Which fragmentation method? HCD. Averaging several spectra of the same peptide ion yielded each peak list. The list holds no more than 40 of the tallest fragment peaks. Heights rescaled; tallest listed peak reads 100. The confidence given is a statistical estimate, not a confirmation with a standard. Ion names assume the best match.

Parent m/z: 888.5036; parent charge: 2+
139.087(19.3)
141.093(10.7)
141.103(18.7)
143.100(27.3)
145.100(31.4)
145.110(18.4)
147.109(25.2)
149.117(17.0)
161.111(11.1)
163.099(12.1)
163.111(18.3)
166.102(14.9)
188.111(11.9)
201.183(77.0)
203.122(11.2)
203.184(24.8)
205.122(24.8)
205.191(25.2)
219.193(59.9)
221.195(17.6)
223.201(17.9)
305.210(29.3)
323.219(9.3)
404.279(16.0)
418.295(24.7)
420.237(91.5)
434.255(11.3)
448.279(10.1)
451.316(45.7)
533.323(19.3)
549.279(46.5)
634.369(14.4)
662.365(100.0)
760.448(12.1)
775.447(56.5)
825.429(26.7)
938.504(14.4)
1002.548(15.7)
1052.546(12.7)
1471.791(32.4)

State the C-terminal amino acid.
Lysine, written K.

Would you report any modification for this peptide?
Yes, the peptide bears an iTRAQ 8-plex tag on the N-terminus and an iTRAQ 8-plex tag on K10.

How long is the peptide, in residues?
Length: 10 residues.

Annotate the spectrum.
y1 at 451.316, b1 at 420.237, b2 at 533.323, b3 at 662.365, b4 at 825.429, b5 at 938.504, b6 at 1052.546, a3 at 634.369, intact tag at 305.210

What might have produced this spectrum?
[iTRAQ8plex]-DLEYLNSSVK[iTRAQ8plex]
Assignment confidence: 99%

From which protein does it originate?
Argininosuccinate synthase (argG, P0A6E4), residues 206 to 215.

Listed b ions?
b1, b2, b3, b4, b5 and b6.